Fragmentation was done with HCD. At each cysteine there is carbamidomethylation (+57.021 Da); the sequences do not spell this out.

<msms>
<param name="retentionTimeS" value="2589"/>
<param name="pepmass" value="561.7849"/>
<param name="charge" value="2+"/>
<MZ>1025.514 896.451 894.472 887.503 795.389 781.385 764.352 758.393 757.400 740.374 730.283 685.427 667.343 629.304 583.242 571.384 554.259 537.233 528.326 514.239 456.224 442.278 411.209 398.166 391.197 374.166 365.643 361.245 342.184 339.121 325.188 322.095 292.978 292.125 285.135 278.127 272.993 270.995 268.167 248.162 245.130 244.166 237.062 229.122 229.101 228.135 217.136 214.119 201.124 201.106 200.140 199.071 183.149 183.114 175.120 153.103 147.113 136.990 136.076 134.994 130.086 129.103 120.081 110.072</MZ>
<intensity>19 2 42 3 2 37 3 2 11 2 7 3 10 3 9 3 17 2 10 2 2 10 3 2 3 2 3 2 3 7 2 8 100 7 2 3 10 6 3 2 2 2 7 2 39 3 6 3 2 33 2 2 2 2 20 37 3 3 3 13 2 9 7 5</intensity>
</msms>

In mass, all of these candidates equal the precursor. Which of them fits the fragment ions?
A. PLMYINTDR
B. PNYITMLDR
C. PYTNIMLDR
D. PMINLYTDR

D, PMINLYTDR. Matched b and y fragment ions: 5 for A, 2 for B, 2 for C and 10 for D.

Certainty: 99%
Peaks accounted for:
Imm-Y: 136.08
y1: 175.12
int IN-CO: 200.14
a2: 201.11
int IN: 228.14
b2: 229.10
b3: 342.18
y3-NH3: 374.17
y3: 391.20
b4: 456.22
y4-NH3: 537.23
y4: 554.26
y5: 667.34
y6-NH3: 764.35
y6: 781.39
y7: 894.47
y8: 1025.51